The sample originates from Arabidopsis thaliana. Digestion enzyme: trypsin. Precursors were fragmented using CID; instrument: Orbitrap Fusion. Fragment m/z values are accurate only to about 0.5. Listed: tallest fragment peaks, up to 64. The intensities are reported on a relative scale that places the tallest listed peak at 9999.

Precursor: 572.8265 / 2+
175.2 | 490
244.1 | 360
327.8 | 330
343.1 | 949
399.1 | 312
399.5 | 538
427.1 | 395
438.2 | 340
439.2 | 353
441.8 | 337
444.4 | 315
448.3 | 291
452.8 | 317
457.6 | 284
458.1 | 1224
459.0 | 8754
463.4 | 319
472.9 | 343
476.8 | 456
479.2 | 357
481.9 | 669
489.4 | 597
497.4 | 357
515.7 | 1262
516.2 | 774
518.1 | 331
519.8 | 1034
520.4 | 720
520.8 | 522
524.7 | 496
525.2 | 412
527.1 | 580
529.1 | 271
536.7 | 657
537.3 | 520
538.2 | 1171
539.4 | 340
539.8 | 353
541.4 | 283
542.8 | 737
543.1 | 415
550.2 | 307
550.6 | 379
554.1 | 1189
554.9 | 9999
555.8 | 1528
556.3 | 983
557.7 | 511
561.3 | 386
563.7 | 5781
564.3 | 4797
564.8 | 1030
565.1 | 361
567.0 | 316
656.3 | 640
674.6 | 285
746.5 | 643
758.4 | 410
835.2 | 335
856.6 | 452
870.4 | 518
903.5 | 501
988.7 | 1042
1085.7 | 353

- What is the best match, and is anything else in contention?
  RLEKELSGGR (99%)

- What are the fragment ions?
  563.7 is parent-H2O++, 988.7 is y9, 746.5 is y7, 656.3 is b5, 489.4 is y5, 399.5 is b3, 175.2 is y1, 856.6 is b7

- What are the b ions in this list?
  b3, b5 and b7.

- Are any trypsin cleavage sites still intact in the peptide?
  Total missed: 2 (after R1 and K4).

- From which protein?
  Glycerol kinase (GLPK, Q9M8L4), residues 120 to 129; the same sequence is also encoded elsewhere (other genes: 2).

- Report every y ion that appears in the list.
  y1, y5, y7 and y9.